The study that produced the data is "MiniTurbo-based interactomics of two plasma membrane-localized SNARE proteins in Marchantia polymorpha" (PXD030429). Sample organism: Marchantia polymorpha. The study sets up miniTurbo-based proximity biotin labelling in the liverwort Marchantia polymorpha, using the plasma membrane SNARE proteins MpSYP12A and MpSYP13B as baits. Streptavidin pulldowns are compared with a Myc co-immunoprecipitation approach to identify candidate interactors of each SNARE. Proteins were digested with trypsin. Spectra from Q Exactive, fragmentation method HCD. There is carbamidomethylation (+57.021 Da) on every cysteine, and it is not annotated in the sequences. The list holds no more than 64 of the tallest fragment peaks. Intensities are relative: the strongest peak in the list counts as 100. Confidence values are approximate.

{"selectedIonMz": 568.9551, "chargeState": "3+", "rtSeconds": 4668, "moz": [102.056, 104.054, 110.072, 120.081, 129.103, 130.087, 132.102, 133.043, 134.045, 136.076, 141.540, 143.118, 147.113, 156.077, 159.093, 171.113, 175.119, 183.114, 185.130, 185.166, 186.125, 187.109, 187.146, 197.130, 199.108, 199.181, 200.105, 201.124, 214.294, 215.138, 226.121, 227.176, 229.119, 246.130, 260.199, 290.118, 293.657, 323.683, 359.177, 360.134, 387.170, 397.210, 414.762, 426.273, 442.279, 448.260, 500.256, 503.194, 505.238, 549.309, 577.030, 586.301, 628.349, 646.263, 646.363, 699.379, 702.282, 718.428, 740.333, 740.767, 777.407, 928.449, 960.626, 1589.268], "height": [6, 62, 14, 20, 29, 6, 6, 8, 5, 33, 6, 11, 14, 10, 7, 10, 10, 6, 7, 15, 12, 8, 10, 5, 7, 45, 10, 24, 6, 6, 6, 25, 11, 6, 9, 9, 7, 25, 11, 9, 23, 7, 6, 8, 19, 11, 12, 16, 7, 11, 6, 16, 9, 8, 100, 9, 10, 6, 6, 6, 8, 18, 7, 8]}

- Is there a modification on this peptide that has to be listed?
  Modifications to report: none.

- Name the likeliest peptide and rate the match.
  {"IIAQCLNDMPTGMIK": 0.99}

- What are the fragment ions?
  {"104.054": "immonium M", "129.103": "y1-H2O", "130.087": "y1-NH3", "133.043": "immonium C(cam)", "147.113": "y1", "171.113": "internal PT-CO", "185.130": "internal IA", "199.108": "internal PT", "199.181": "a2", "200.105": "internal AQ", "227.176": "b2", "260.199": "y2", "290.118": "internal TGM", "323.683": "y6++", "360.134": "internal AQC", "387.170": "internal MPTG", "426.273": "b4", "448.260": "y4", "500.256": "internal PTGMI", "503.194": "internal CLND", "549.309": "y5", "586.301": "b5", "628.349": "y6-H2O", "646.363": "y6", "699.379": "b6", "777.407": "y7", "928.449": "b8"}

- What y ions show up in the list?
  y1, y2, y4, y5, y6 and y7.

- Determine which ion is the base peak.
  The signal at m/z 646.363 corresponds to y6, namely the last 6 residues (PTGMIK), charge 1+.